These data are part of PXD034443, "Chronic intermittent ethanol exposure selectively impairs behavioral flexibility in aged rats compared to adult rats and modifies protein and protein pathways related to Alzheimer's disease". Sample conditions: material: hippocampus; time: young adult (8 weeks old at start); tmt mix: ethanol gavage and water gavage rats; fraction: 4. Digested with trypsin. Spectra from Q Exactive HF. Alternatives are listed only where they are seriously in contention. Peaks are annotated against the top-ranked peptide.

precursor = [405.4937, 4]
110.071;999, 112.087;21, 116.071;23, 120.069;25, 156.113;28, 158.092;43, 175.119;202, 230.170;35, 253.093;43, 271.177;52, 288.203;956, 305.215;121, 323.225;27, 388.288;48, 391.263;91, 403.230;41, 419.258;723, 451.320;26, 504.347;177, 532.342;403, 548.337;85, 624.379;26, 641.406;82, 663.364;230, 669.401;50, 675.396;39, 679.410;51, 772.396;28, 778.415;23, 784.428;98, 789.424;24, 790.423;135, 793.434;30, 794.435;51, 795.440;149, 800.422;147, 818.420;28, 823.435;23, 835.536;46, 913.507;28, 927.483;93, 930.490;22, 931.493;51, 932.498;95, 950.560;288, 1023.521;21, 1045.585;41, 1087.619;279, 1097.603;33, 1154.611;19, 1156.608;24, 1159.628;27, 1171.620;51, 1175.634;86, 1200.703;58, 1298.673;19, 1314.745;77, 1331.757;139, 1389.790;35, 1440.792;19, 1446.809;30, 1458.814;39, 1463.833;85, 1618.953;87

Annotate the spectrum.
175.119	y(1)+
288.203	y(2)+
403.230	y(3)+
835.536	y(4)+
950.560	y(5)+
1087.619	y(6)+
1200.703	y(7)+
419.258	b(1)+
532.342	b(2)+
669.401	b(3)+
784.428	b(4)+
1331.757	b(6)+
158.092	y(1)-NH3+
271.177	y(2)-NH3+
391.263	a(1)+
504.347	a(2)+
641.406	a(3)+
1618.953	prec+
253.093	internal HD
548.337	internal DK(+304.21)
663.364	internal DK(+304.21)D
800.422	internal HDK(+304.21)D
110.071	imm. H
112.087	imm. R-NH3
305.215	whole tag

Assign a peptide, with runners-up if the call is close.
1. (+304.21)-NLHDK(+304.21)DLR (very strong)